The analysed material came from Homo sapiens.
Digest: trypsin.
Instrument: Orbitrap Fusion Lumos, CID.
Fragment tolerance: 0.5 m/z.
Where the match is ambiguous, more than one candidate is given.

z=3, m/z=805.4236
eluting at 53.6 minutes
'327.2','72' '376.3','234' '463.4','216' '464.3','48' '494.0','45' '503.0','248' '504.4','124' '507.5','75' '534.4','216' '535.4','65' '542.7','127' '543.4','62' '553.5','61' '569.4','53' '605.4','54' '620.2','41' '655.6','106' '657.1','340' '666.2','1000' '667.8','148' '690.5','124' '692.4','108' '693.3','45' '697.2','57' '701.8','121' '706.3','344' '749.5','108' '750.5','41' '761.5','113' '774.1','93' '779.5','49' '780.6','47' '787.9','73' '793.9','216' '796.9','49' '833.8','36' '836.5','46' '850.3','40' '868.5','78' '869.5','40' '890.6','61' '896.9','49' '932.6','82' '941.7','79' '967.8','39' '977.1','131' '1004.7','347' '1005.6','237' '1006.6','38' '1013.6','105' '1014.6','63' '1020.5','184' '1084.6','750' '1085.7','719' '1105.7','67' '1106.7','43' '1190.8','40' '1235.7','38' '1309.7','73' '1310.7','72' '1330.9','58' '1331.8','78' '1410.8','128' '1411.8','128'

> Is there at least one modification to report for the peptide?
Yes, it carries a TMT 6/10/11-plex tag on the N-terminus and a TMT 6/10/11-plex tag on K22.

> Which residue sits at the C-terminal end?
Residue: lysine (K).

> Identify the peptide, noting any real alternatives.
  [+229.1629]-EPLSNDGAAPGATPASGSAASK[+229.1629] (99%)

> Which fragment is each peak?
y13^2+ (666.2), b9 (1084.6), y9 (1004.7), b13^2+ (706.3), y13-H2O^2+ (657.1), y9^2+ (503.0), y9 isotope (1005.6), y1 (376.3), y3 (534.4), y2 (463.4), b13 (1410.8), b13 isotope (1411.8), y14^2+ (701.8), y6 (749.5), y5 (692.4), b12^2+ (655.6), b8 (1013.6), b6-NH3 (868.5), b12 (1309.7), b12 isotope (1310.7), y10 (1105.7), y3 isotope (535.4), b8 isotope (1014.6), y8-NH3 (890.6), y10^2+ (553.5), y13 (1330.9), y4 (605.4), b3 (569.4), y2 isotope (464.3), y7 (836.5), y5 isotope (693.3), y10 isotope (1106.7), y6 isotope (750.5), b6-NH3 isotope (869.5)

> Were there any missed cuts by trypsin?
No missed cleavages.